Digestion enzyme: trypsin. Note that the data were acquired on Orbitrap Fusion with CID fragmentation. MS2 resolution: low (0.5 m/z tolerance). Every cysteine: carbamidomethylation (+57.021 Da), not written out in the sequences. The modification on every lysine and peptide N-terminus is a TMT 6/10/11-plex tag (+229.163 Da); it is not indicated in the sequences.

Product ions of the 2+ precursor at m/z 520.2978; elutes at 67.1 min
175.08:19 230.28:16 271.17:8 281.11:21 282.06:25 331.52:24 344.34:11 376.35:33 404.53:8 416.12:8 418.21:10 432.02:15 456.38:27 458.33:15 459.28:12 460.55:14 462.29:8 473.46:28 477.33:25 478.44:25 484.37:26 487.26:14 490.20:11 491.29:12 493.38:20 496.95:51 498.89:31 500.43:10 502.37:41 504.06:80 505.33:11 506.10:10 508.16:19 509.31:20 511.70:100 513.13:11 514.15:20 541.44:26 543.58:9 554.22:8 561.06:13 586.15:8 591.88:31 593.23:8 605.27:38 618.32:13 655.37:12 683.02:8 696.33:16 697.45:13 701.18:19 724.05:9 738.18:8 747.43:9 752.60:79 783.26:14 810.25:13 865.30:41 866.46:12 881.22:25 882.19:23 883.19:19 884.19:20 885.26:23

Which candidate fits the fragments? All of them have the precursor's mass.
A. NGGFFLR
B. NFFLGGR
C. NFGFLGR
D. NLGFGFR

Best fit: A

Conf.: 95%
Assigned peaks: y1 (175.08), y6 (696.33), b1 (344.34), b3 (458.33), b4 (605.27), b5 (752.60), b6 (865.30), y2-NH3 (271.17), y3-NH3 (418.21), b6 isotope (866.46)